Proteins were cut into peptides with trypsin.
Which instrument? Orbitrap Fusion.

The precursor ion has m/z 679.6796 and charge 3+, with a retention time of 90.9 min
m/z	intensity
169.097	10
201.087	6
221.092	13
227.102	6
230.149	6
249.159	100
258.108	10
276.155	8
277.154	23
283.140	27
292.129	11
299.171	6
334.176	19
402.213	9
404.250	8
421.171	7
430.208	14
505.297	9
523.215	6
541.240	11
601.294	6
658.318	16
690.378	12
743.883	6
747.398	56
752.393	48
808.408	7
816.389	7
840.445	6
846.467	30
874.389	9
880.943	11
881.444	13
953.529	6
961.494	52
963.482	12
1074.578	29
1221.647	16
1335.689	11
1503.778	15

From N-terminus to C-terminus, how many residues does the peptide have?
Peptide length = 20 residues.

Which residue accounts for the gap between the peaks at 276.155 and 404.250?
Gap: 128.095 | Match: lysine (K) | Residue mass: 128.095

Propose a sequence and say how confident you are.
LYGAEPANFLDVGGGATKEK
Est. probability: 0.99
Competing matches: nothing close

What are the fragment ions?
{"276.16": "y2 +EK", "404.25": "y3 +K", "505.30": "y4 +T", "690.38": "y7 +GGA", "747.40": "y8 +G", "846.47": "y9 +V", "961.49": "y10 +D", "1074.58": "y11 +L", "1221.65": "y12 +F", "1335.69": "y13 +N", "1503.78": "y15 +PA", "752.39": "y15(2+)", "880.94": "y18(2+) +GAE", "277.15": "b2 +LY", "334.18": "b3 +G", "816.39": "b8", "881.44": "b18(2+)", "743.88": "y15-17(2+)", "808.41": "y16-17(2+)", "249.16": "a2", "169.10": "internal PA", "201.09": "internal AE", "221.09": "internal YG", "227.10": "internal EP", "230.15": "internal TK", "258.11": "internal GAE", "283.14": "internal PAN", "292.13": "internal YGA", "421.17": "internal YGAE", "430.21": "internal PANF", "658.32": "internal PANFLD"}